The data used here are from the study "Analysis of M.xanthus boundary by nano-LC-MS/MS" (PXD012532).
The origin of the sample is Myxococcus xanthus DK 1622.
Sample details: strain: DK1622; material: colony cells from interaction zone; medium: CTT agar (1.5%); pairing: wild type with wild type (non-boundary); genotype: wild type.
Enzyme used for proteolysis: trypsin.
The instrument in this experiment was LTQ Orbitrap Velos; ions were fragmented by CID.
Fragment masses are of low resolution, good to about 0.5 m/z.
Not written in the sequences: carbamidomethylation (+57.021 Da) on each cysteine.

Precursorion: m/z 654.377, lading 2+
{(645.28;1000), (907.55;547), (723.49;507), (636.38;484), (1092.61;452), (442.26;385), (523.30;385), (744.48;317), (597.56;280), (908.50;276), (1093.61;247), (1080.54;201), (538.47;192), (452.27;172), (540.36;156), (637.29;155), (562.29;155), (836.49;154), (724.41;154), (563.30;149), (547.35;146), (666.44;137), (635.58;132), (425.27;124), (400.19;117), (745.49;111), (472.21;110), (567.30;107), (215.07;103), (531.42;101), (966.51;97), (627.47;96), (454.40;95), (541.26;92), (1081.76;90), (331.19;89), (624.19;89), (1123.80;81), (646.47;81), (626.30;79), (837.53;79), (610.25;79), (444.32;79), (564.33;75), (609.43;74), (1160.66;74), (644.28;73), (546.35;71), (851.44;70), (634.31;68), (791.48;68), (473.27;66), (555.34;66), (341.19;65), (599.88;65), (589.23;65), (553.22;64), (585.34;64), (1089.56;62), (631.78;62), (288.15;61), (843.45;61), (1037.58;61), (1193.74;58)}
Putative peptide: LATDALGGAIHLR
ID confidence: 0.99
PTMs: none
Molecular formula: C57H98N18O17
Monoisotopic mass: 1306.7357 Da
Explained intensity: 39%
Observed mass: 1306.739 Da
Order not shown by the fragments: L1-A2, T3-D4, L12-R13
Fragment matches: 288.15 y2, 425.27 y3, 444.32 a5, 454.40 y9++, 472.21 b5, 538.47 y4, 562.29 y11++, 567.30 b6-H2O, 585.34 b6, 609.43 y5, 645.28 parent-H2O++, 666.44 y6, 723.49 y7, 724.41 y7 isotope, 836.49 y8, 837.53 y8 isotope, 907.55 y9, 908.50 y9 isotope